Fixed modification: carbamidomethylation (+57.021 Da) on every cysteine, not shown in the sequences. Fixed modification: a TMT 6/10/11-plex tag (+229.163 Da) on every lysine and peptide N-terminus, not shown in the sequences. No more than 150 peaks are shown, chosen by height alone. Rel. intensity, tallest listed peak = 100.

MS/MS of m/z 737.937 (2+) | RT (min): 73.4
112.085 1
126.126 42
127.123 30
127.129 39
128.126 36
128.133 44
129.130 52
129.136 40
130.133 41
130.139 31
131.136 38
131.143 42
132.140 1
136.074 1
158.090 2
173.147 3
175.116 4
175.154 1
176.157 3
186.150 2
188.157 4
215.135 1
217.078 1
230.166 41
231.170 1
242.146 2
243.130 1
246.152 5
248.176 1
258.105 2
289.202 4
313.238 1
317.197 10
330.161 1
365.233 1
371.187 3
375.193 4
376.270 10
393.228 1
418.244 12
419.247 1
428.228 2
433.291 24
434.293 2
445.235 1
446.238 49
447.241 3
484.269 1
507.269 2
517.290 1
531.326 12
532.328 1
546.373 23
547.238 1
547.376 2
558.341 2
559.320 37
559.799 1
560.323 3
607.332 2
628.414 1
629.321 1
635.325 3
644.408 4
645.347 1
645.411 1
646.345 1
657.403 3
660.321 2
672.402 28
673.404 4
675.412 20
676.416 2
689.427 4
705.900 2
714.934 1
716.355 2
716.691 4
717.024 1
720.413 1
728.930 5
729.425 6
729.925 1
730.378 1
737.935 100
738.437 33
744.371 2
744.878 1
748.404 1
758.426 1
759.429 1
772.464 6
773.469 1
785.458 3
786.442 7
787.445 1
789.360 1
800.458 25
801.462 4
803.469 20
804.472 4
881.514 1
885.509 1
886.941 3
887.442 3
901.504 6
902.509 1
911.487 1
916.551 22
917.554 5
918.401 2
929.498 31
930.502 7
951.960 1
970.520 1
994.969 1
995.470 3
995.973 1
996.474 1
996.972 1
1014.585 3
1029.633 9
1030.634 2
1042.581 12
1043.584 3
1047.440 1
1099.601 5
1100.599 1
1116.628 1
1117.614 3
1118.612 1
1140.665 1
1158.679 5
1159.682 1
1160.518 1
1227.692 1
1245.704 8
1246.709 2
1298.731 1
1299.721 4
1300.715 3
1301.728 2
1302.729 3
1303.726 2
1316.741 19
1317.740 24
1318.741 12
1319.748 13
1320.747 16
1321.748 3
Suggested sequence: SEILQELGK
Certainty: secure
Elemental formula: C60[13C]8H117N13[15N]2O20; Calculated monoisotopic mass: 1473.8808 Da; Share of listed intensity explained: 83%; Bond coverage: 8 of 8; Peptide ends: one end was not made by the enzyme; Stretches of unproven order: none
Annotated peaks: 737.935 prec^2, 129.130 tag reporter, 446.238 b_2, 128.133 tag reporter, 131.143 tag reporter, 126.126 tag reporter, 130.133 tag reporter, 230.166 whole tag, 129.136 tag reporter, 127.129 tag reporter, 131.136 tag reporter, 559.320 b_3, 128.126 tag reporter, 738.437 prec^2+i, 929.498 b_6, 130.139 tag reporter, 127.123 tag reporter, 672.402 b_4, 800.458 b_5, 433.291 y_2, 546.373 y_3, 916.551 y_6, 675.412 y_4, 803.469 y_5, 1042.581 b_7, 418.244 a_2, 531.326 a_3, 317.197 b_1, 376.270 y_1, 1029.633 y_7, 786.442 y_5-17, 930.502 b_6+i, 901.504 a_6, 772.464 a_5, 729.425 prec-17^2, 728.930 prec-18^2, 1099.601 b_8, 917.554 y_6+i, 1158.679 y_8, 644.408 a_4, 289.202 a_1, 673.404 b_4+i, 804.472 y_5+i, 801.462 b_5+i, 447.241 b_2+i, 560.323 b_3+i, 657.403 y_4-18, 1014.585 a_7, 371.187 internal LQE, 785.458 y_5-18, 1043.584 b_7+i, 547.376 y_3+i, 676.416 y_4+i, 1030.634 y_7+i, 428.228 b_2-18, 242.146 internal LQ, 258.105 internal QE, 434.293 y_2+i, 243.130 internal EI, 1159.682 y_8+i, 1100.599 b_8+i, 532.328 a_3+i, 729.925 prec-17^2+i, 231.170 whole tag+i, 215.135 internal EI-28, 484.269 internal EILQ, 902.509 a_6+i, 773.469 a_5+i, 911.487 b_6-18, 645.411 a_4+i, 1140.665 y_8-18, 419.247 a_2+i, 787.445 y_5-17+i, 132.140 tag reporter+i

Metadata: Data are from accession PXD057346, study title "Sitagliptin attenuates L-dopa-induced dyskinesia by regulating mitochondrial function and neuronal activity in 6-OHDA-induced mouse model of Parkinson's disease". Organism(s): Mus musculus. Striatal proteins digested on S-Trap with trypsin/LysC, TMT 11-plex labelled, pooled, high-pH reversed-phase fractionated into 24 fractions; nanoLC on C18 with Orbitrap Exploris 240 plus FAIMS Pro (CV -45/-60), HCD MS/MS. Experimental condition: run type: fraction series; material: striatum; mixed conditions: vehicle + L-dopa and sitagliptin + L-dopa; fraction: fraction 03. The proteins were cleaved with trypsin. The mass spectrometer used was Orbitrap Exploris 240, with HCD as the fragmentation method.